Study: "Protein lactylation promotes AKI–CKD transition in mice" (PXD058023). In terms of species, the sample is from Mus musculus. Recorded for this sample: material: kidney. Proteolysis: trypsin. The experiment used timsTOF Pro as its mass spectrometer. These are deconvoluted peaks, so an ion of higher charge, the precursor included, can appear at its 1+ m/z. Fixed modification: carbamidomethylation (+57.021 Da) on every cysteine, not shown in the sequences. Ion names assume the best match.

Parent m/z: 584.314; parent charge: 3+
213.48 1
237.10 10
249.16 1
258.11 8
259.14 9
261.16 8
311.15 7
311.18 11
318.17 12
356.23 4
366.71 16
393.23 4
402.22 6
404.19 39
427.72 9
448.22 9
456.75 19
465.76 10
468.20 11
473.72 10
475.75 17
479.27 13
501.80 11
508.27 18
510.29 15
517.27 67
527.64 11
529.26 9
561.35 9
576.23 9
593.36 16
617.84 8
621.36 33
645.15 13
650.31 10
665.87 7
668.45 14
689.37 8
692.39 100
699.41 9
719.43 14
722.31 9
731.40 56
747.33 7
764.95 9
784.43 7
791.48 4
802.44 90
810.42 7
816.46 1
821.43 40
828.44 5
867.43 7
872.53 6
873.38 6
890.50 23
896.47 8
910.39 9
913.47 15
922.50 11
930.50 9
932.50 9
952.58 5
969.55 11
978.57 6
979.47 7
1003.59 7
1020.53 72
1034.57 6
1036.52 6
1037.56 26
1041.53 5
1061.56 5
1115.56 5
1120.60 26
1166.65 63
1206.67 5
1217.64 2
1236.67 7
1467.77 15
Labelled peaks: 258.11 (int(EQ)); 259.14 (y5²⁺); 311.18 (b5²⁺); 404.19 (y4); 456.75 (y8-H2O²⁺); 465.76 (y8²⁺); 508.27 (b4); 517.27 (y5); 593.36 (a5); 617.84 (b10²⁺); 621.36 (b5); 665.87 (b11-NH3²⁺); 692.39 (b6); 731.40 (y6); 784.43 (y7-H2O); 802.44 (y7); 821.43 (b7); 913.47 (y8-NH3); 930.50 (y8); 1020.53 (b9); 1041.53 (y9-H2O); 1217.64 (b10-NH3)
Call: HIAWLAEQAK[hydroxyisobutyryl]LDGGR (prob. 90%)
PTMs: hydroxyisobutyrylation on K10
Elemental formula: C78H123N23O23
Explained intensity: 52%
From protein: Beta-2-syntrophin (Sntb2, Q61235)
Location: 308-322
Protein's organism: Mus musculus
Observed mass: 1749.920 Da
Stretches of unproven order: H1-W4, D12-R15